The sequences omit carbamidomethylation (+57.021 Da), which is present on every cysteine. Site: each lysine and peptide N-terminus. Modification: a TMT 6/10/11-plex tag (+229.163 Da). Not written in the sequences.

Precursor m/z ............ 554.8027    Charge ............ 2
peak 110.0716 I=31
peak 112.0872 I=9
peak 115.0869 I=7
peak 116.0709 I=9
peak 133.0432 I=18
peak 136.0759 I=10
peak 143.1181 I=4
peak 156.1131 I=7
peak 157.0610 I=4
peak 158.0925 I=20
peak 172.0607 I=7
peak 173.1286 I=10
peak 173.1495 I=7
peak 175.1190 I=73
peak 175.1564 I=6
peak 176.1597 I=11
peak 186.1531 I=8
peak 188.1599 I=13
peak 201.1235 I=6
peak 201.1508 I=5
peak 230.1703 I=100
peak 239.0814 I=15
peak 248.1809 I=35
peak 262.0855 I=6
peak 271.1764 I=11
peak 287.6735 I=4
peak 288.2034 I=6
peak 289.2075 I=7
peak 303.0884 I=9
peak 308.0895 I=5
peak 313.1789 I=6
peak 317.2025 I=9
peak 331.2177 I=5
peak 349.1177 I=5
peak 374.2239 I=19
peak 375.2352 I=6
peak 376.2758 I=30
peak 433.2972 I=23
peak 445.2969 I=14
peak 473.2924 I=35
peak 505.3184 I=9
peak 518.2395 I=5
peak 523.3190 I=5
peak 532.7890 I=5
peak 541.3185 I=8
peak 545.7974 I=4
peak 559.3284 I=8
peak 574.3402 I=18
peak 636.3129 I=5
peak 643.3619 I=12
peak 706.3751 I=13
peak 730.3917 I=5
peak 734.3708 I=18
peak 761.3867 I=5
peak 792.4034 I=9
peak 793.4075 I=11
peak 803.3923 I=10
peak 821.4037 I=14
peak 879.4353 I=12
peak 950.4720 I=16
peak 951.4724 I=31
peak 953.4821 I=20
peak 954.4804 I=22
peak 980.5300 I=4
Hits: {"SGVTCSLR": 0.99}
PTMs: only the fixed ones | Elemental formula: C42[13C]4H82N13[15N]O15S | Error: -0.1 ppm | Cleavages seen: 7 of 7 | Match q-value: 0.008 | Peptide ends: one end was not made by the enzyme | Order not shown by the fragments: none
Peak labels:
112.0872 immonium R-NH3
133.0432 immonium C(cam)
158.0925 y1-NH3
175.1190 y1
230.1703 tag ion
271.1764 y2-NH3
288.2034 y2
289.2075 a1
317.2025 b1
349.1177 internal TCS
374.2239 b2
375.2352 y3
445.2969 a3
473.2924 b3
518.2395 y4-NH3
545.7974 parent-H2O++
574.3402 b4
636.3129 y5
706.3751 a5
734.3708 b5
792.4034 y7
793.4075 a6
803.3923 b6-H2O
821.4037 b6

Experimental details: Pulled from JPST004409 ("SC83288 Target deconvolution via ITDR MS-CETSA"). Sampled organism(s): Plasmodium falciparum. Conditions of this sample: run type: fraction series; material: live cells; treatment: SC83288 dose series and vehicle (DMSO); thermal challenge temperature: 37 °C; TMT channels: 10-point SC83288 concentration range and DMSO; fraction: 8. The digestion used trypsin. Fragmentation: HCD; instrument: Q Exactive.